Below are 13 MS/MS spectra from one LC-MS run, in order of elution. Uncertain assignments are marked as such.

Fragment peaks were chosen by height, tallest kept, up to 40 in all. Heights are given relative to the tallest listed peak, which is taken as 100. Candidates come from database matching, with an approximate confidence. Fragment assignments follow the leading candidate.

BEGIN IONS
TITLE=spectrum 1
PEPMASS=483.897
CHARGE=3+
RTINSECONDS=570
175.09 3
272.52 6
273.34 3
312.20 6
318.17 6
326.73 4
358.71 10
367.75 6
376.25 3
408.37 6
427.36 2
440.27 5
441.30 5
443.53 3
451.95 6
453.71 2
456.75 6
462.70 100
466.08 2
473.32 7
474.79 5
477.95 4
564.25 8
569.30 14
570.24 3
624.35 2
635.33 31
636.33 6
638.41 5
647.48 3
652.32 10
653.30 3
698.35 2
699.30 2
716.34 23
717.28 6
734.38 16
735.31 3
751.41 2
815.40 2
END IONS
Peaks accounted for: [(175.09, "y1 +R"), (312.20, "y2 +H"), (440.27, "y3 +Q"), (569.30, "y4 +E"), (716.34, "y5 +M(+15.99)"), (815.40, "y6 +V"), (408.37, "y6²⁺"), (564.25, "b3 +(+229.16)-SSC(+57.02)"), (635.33, "b4 +A"), (734.38, "b5 +V"), (367.75, "b5²⁺"), (638.41, "b9²⁺"), (698.35, "y5-H2O"), (376.25, "a2"), (358.71, "y5²⁺ or b5-H2O²⁺"), (570.24, "y4+i"), (636.33, "b4+i"), (717.28, "y5+i"), (735.31, "b5+i")]
Likeliest peptide: (+229.16)-SSC(+57.02)AVM(+15.99)EQHR
Confidence: 99%
Close rivals: none close
Mods: a TMT 6/10/11-plex tag on the N-terminus, carbamidomethylation on C3 and oxidation on M6; Explained intensity: 46%

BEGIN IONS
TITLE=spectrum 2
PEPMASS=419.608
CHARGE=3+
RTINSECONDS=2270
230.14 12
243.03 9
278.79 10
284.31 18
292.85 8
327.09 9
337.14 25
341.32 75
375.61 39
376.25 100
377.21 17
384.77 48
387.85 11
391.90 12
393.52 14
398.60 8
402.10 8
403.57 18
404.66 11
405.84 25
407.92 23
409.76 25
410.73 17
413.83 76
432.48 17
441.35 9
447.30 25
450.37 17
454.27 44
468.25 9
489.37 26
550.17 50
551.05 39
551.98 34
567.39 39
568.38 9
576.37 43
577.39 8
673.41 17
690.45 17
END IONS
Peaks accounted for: [(376.25, "y1 +K(+229.16)"), (447.30, "y2 +A"), (576.37, "y3 +E"), (673.41, "y4 +P"), (337.14, "y4²⁺"), (292.85, "b3²⁺ +(+229.16)-RVV"), (341.32, "b4²⁺ +P"), (405.84, "b5²⁺ +E"), (441.35, "b6²⁺ +A"), (468.25, "b2-NH3"), (413.83, "precursor-H2O³⁺"), (377.21, "y1+i"), (577.39, "y3+i")]
Likeliest peptide: (+229.16)-RVVPEAK(+229.16)
Confidence: 98%
Close rivals: none close
Mods: a TMT 6/10/11-plex tag on the N-terminus and a TMT 6/10/11-plex tag on K7; Explained intensity: 43%

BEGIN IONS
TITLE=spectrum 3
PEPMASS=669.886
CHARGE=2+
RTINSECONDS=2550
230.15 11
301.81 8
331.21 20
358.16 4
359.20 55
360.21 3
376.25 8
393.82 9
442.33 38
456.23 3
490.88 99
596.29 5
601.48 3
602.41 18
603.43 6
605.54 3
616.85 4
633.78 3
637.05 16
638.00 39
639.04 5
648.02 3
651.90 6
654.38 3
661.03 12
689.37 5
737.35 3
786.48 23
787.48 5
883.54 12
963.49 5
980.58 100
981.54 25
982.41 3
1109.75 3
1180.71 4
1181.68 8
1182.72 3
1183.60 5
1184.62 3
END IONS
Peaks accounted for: [(376.25, "y1 +K(+229.16)"), (602.41, "y3 +PE"), (689.37, "y4 +S"), (786.48, "y5 +P"), (393.82, "y5²⁺"), (883.54, "y6 +P"), (442.33, "y6²⁺"), (980.58, "y7 +P"), (490.88, "y7²⁺"), (359.20, "b1 +(+229.16)-E"), (456.23, "b2 +P"), (737.35, "b5 +PPS"), (331.21, "a1"), (661.03, "precursor-H2O²⁺"), (360.21, "b1+i"), (603.43, "y3+i"), (787.48, "y5+i"), (981.54, "y7+i")]
Likeliest peptide: (+229.16)-EPPPSPEK(+229.16)
Confidence: 99%
Close rivals: none close
Mods: a TMT 6/10/11-plex tag on the N-terminus and a TMT 6/10/11-plex tag on K8; Explained intensity: 75%

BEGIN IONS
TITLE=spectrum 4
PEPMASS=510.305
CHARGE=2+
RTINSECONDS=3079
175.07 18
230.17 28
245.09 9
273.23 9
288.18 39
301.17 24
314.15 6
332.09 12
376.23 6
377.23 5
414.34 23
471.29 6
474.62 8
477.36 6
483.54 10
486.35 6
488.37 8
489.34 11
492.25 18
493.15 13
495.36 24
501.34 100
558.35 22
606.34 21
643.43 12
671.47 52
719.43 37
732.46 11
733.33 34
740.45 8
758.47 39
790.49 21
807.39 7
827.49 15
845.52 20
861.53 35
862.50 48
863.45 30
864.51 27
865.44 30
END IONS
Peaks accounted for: [(175.07, "y1 +R"), (606.34, "y6"), (719.43, "y7 +L"), (301.17, "b1 +(+229.16)-A"), (414.34, "b2 +L"), (558.35, "b4 +SG"), (671.47, "b5 +L"), (758.47, "b6 +S"), (845.52, "b7 +S"), (245.09, "y2-NH3"), (332.09, "y3-NH3"), (740.45, "b6-H2O"), (827.49, "b7-H2O"), (273.23, "a1"), (643.43, "a5")]
Likeliest peptide: (+229.16)-ALSGLSSR
Confidence: 99%
Close rivals: none close
Mods: a TMT 6/10/11-plex tag on the N-terminus; Explained intensity: 37%

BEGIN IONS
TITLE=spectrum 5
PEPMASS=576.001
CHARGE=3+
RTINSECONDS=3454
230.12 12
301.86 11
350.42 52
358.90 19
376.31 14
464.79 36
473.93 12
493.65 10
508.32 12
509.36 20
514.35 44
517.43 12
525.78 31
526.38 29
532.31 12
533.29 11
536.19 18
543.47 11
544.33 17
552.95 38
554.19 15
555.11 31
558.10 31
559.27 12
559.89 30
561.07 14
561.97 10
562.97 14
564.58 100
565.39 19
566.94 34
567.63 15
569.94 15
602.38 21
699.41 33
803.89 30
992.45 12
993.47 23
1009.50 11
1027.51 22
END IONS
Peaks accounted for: [(376.31, "y1 +K(+229.16)"), (602.38, "y3 +PE"), (301.86, "y3²⁺"), (699.41, "y4 +P"), (1027.51, "b7"), (562.97, "b8²⁺ +P"), (514.35, "b2 or b7²⁺"), (1009.50, "b7-H2O or y7-NH3")]
Likeliest peptide: (+229.16)-QRADVEVPPEK(+229.16)
Confidence: 98%
Close rivals: none close
Mods: a TMT 6/10/11-plex tag on the N-terminus and a TMT 6/10/11-plex tag on K11; Explained intensity: 19%

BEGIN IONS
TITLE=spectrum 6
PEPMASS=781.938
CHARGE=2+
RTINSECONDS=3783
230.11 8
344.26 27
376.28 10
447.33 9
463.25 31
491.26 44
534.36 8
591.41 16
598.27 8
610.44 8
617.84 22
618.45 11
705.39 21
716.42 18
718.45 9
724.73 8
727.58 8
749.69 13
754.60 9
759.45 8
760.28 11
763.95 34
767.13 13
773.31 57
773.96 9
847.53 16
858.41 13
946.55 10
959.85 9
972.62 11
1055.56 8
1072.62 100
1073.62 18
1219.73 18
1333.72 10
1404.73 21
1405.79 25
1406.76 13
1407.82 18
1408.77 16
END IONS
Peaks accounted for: [(376.28, "y1 +K(+229.16)"), (447.33, "y2 +A"), (534.36, "y3 +S"), (591.41, "y4 +G"), (705.39, "y5 +N"), (847.53, "y7 +AA"), (1072.62, "y9 +PQ"), (1219.73, "y10 +F"), (610.44, "y10²⁺"), (344.26, "b1 +(+229.16)-N"), (491.26, "b2 +F"), (716.42, "b4 +PQ"), (858.41, "b6 +AA"), (972.62, "b7 +N"), (1055.56, "y9-NH3"), (463.25, "a2"), (759.45, "y6-NH3 or a5"), (773.31, "precursor-H2O²⁺"), (1073.62, "y9+i")]
Likeliest peptide: (+229.16)-NFPQAANGSAK(+229.16)
Confidence: 99%
Close rivals: none close
Mods: a TMT 6/10/11-plex tag on the N-terminus and a TMT 6/10/11-plex tag on K11; Explained intensity: 61%

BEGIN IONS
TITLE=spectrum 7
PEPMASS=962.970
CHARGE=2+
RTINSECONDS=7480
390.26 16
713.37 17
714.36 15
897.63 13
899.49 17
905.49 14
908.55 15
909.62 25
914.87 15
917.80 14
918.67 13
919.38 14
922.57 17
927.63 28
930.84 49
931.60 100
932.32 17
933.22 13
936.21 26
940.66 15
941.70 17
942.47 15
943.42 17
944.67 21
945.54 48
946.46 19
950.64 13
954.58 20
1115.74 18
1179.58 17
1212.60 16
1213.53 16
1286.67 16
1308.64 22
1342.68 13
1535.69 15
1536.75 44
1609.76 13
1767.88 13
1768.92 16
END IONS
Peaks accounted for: [(390.26, "y3 +QSR"), (1212.60, "y10"), (713.37, "b5"), (944.67, "b7 +AC(+57.02)"), (1535.69, "b12")]
Likeliest peptide: (+229.16)-SGPLEAC(+57.02)YAELDQSR
Confidence: 60%
Close rivals: none close

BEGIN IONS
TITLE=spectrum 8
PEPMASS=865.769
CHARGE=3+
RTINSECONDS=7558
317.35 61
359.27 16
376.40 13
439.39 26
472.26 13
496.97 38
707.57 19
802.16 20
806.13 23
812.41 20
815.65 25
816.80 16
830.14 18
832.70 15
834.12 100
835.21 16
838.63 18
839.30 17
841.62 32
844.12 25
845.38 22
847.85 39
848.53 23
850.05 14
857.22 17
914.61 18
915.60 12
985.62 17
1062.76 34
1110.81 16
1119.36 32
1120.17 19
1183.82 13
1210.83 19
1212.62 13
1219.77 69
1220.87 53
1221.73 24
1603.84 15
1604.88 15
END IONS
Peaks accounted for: [(376.40, "y1 +K(+229.16)"), (317.35, "y3²⁺ +TR"), (439.39, "y5²⁺ +ED"), (496.97, "y6²⁺ +D"), (806.13, "y11²⁺"), (841.62, "y12²⁺ +A"), (1062.76, "y16²⁺"), (1119.36, "y17²⁺ +I"), (472.26, "b2 +(+229.16)-EI"), (815.65, "b5 +SQQ"), (914.61, "b6 +V"), (985.62, "b7 +A"), (1603.84, "b12"), (1110.81, "b17²⁺"), (359.27, "b1 or y1-NH3"), (816.80, "b5+i"), (915.60, "b6+i"), (1604.88, "b12+i")]
Likeliest peptide: (+229.16)-EISQQVASWTEDDEDTRK(+229.16)
Confidence: 99%
Close rivals: none close
Mods: a TMT 6/10/11-plex tag on the N-terminus and a TMT 6/10/11-plex tag on K18; Explained intensity: 41%

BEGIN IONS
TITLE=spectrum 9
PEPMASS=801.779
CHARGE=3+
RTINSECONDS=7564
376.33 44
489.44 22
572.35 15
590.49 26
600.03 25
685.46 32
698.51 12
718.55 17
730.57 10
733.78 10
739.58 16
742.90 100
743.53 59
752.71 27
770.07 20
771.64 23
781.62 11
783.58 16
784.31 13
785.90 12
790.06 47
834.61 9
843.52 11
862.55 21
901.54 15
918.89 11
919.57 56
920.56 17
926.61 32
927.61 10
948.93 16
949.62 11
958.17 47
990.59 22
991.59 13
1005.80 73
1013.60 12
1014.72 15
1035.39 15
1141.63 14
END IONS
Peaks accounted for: [(376.33, "y1 +K(+229.16)"), (489.44, "y2 +L"), (590.49, "y3 +T"), (718.55, "y4 +Q"), (862.55, "y6 +GS"), (919.57, "y7 +G"), (990.59, "y8 +A"), (739.58, "y13²⁺"), (572.35, "b4"), (685.46, "b5 +L"), (926.61, "b7 +LQ"), (1013.60, "b8 +S"), (1141.63, "b9 +Q"), (600.03, "b10²⁺ +G"), (742.90, "b13²⁺ +SQA"), (771.64, "b14²⁺ +G"), (843.52, "b16²⁺ +GS"), (958.17, "b18²⁺ +QT"), (1014.72, "b19²⁺ +L"), (901.54, "y7-H2O"), (730.57, "y13-H2O²⁺"), (698.51, "b12-H2O²⁺"), (834.61, "b16-H2O²⁺"), (1005.80, "b19-H2O²⁺"), (920.56, "y7+i"), (927.61, "b7+i"), (991.59, "y8+i")]
Likeliest peptide: (+229.16)-AAAELLQSQGSQAGGSQTLK(+229.16)
Confidence: 99%
Close rivals: none close
Mods: a TMT 6/10/11-plex tag on the N-terminus and a TMT 6/10/11-plex tag on K20; Explained intensity: 73%

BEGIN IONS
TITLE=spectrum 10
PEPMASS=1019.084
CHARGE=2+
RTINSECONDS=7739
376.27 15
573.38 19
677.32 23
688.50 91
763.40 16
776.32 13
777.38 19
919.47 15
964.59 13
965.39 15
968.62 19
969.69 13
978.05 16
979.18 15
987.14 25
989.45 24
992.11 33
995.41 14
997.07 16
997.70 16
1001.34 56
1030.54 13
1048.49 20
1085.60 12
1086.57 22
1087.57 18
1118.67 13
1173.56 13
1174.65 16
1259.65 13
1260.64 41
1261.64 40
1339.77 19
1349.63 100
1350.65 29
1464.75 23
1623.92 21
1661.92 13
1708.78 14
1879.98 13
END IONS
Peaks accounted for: [(376.27, "y1 +K(+229.16)"), (677.32, "y4 +STI"), (964.59, "y7 +LSS"), (1339.77, "y12"), (1623.92, "y16"), (1661.92, "b17"), (573.38, "y3-NH3")]
Likeliest peptide: (+229.16)-AIGGGLSSSGGLSSSTIK(+229.16)
Confidence: 90%
Close rivals: none close
Mods: a TMT 6/10/11-plex tag on the N-terminus and a TMT 6/10/11-plex tag on K18; Explained intensity: 13%

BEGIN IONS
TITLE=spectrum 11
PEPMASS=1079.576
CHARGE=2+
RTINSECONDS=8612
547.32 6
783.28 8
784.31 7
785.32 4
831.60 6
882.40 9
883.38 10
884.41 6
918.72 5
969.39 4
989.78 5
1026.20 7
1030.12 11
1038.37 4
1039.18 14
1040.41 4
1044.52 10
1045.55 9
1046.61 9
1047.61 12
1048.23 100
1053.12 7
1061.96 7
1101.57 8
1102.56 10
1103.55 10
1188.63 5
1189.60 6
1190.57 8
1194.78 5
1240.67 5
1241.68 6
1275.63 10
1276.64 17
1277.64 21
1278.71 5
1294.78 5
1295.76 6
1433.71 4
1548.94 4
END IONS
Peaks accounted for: [(831.60, "y6"), (918.72, "y7 +S"), (989.78, "y8 +A"), (1294.78, "y11 +TGF"), (547.32, "b3 +(+229.16)-TTD"), (1240.67, "b10"), (1276.64, "y11-H2O"), (1277.64, "y11-NH3"), (1278.71, "y11-NH3+i")]
Likeliest peptide: (+229.16)-TTDM(+15.99)AVTGFASPLSTGK(+229.16)
Confidence: 90%
Close rivals: none close
Mods: a TMT 6/10/11-plex tag on the N-terminus, oxidation on M4 and a TMT 6/10/11-plex tag on K17; Explained intensity: 19%

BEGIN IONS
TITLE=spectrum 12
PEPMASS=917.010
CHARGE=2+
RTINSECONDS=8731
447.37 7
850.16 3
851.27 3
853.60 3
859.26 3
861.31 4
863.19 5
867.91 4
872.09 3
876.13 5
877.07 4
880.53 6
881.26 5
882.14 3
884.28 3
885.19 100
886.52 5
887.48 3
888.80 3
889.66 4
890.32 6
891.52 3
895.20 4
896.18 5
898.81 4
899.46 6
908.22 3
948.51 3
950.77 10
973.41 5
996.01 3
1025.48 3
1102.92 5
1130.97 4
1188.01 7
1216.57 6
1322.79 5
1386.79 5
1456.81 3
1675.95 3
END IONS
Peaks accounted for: [(447.37, "y2 +AK(+229.16)"), (1456.81, "y12"), (1386.79, "b11"), (908.22, "precursor-H2O²⁺")]
Likeliest peptide: (+229.16)-M(+15.99)GPSLQLIEGDAK(+229.16)
Confidence: 90%
Close rivals: none close
Mods: a TMT 6/10/11-plex tag on the N-terminus, oxidation on M1 and a TMT 6/10/11-plex tag on K13; Explained intensity: 7%

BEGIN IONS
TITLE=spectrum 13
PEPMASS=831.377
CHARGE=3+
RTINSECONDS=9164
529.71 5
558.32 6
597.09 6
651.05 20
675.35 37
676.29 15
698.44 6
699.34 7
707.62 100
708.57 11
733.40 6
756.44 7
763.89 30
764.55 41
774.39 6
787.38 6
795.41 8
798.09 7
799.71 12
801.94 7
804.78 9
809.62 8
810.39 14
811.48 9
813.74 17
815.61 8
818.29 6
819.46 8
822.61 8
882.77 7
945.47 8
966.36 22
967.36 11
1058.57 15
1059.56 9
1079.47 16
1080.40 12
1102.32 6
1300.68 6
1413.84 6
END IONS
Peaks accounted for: [(675.35, "y5"), (966.36, "y7 +MC(+57.02)"), (1079.47, "y8 +L"), (597.09, "y9²⁺ +I"), (774.39, "y13²⁺"), (733.40, "b4"), (945.47, "b6 +PD"), (1058.57, "b7 +I"), (558.32, "b8²⁺ +G"), (1300.68, "b10 +GQ"), (651.05, "b10²⁺"), (1413.84, "b11 +I"), (707.62, "b11²⁺"), (763.89, "b12²⁺ +L"), (1102.32, "b17²⁺"), (818.29, "y6-NH3"), (698.44, "b11-H2O²⁺"), (676.29, "y5+i"), (967.36, "y7+i"), (1059.56, "b7+i"), (1080.40, "y8+i")]
Likeliest peptide: (+229.16)-EVC(+57.02)DPDIGGQILMC(+57.02)PQC(+57.02)DR
Confidence: 90%
Close rivals: none close
Mods: a TMT 6/10/11-plex tag on the N-terminus, carbamidomethylation on C3, carbamidomethylation on C14 and carbamidomethylation on C17; Explained intensity: 64%

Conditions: Material from Mus musculus was analysed. The study tests whether alternative complement pathway factor B (Cfb) is needed for sub-RPE deposit formation in Efemp1 R345W knock-in mice, a model with features of age-related macular degeneration. Eye proteomes from aged mice of different genotypes were compared by TMT11 multiplexed quantitative proteomics. All runs are fractions of one pooled labelled sample. Peptides were generated by digestion with trypsin. The instrument was Orbitrap Fusion Lumos, and the fragmentation method was CID. MS2 resolution: low (0.5 m/z tolerance).